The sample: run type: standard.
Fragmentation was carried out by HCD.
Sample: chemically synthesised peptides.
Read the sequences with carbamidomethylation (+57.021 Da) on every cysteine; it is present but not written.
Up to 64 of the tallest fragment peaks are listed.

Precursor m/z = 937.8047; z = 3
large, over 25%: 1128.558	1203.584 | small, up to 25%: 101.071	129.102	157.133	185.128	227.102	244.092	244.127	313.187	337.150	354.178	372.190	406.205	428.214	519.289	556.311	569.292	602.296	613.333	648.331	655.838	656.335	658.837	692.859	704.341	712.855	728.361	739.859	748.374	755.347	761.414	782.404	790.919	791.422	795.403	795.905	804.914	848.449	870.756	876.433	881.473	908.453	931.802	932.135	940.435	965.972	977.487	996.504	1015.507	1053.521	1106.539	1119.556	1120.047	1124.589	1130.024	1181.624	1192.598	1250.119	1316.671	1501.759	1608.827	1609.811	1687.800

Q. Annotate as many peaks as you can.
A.
101.071,immonium Q
157.133,a2
185.128,b2
227.102,int. PE
244.092,int. QD
244.127,int. DK
313.187,b3
372.190,int. QDK
406.205,y4
428.214,b4
519.289,y5
556.311,b5
569.292,int. PEVDK
602.296,y11++
648.331,y6
655.838,b12++
656.335,b12++ M+1
658.837,y12++
739.859,b14-NH3++
748.374,b14++
761.414,y7
782.404,b7
795.905,b15-H2O++
804.914,b15++
848.449,y8
876.433,y24+++
881.473,b8
908.453,y17++
931.802,precursor-H2O+++
932.135,precursor-NH3+++
965.972,y18++
977.487,y9
996.504,b9
1015.507,y19++
1106.539,y10
1119.556,y21-H2O++
1120.047,y21-NH3++
1124.589,b10
1128.558,y21++
1181.624,b11
1192.598,y22++
1203.584,y11
1250.119,y23++
1316.671,y12
1501.759,y14
1608.827,b15
1687.800,y16

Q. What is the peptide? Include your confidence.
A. ALQDKPEVDKGEGQLPEESLELSGSR
Match probability: 99%